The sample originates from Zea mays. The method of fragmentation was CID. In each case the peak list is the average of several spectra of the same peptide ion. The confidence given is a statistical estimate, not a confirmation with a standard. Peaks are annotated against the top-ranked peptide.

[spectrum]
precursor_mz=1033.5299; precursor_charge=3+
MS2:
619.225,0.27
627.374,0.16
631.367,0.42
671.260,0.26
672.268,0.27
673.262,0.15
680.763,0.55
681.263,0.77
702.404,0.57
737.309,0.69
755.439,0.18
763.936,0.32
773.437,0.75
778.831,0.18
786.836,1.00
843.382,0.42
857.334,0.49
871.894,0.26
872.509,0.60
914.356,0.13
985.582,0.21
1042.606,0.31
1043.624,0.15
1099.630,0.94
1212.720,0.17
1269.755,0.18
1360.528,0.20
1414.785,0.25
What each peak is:
| m/z | ion |
|---|---|
| 631.367 | y6 |
| 702.404 | y7 +A |
| 773.437 | y8 +A |
| 872.509 | y9 +V |
| 985.582 | y10 +L |
| 1042.606 | y11 +G |
| 1099.630 | y12 +G |
| 1212.720 | y13 +I |
| 1269.755 | y14 +G |
| 763.936 | y17^2 +IGS |
| 671.260 | b9 |
| 857.334 | b11 +GE |
| 914.356 | b12 +G |
| 1360.528 | b16 |
| 755.439 | y8-18 |
| 1043.624 | y11 13C |
ID: AGGEGGGGQGEGPYDAIVIGSGIGGLVAATQLAAK - probable, 90%
Modifications: none | Molecular formula: C133H216N38O47 | Intensity explained: 54%